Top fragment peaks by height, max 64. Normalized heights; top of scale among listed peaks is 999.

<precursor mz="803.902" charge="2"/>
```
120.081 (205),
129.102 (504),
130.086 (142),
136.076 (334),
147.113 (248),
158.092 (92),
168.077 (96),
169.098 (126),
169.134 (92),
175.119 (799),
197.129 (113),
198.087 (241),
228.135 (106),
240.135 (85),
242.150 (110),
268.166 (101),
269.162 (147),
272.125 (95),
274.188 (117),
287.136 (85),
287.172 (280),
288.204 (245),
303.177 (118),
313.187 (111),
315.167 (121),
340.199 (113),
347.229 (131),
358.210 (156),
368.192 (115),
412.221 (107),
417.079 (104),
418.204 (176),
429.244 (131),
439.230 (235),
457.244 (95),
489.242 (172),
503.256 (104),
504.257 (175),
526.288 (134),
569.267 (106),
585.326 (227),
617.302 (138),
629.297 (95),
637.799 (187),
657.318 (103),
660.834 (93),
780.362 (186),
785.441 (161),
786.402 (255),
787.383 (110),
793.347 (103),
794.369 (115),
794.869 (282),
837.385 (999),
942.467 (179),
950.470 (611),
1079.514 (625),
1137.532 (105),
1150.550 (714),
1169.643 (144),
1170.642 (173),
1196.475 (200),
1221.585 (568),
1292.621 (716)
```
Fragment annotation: y1 +R 175.12, y4 +GAD 418.20, y5 +A 489.24, y6 +Q 617.30, y7 +Y 780.36, y8 +G 837.39, y9 +L 950.47, y10 +E 1079.51, y11 +A 1150.55, y12 +A 1221.59, y13 +A 1292.62, b4 315.17, b6 +AA 457.24, b8 +AE 657.32, y1-NH3 158.09, b3-H2O 198.09, b5-H2O 368.19, b6-H2O 439.23, a4 287.17, a6 429.24, int(GVA) 228.14, int(VAA) 242.15, int(AAE) 272.13, int(VAAA) 313.19, Imm-Y 136.08
Best match: GTGVAAAELGYQAGADR
Assignment confidence: good, 90%
Calculated monoisotopic mass: 1605.7747 Da
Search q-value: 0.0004
Observed mass: 1605.789 Da

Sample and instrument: Proteolytic enzyme: trypsin. Acquired on Q Exactive HF with HCD.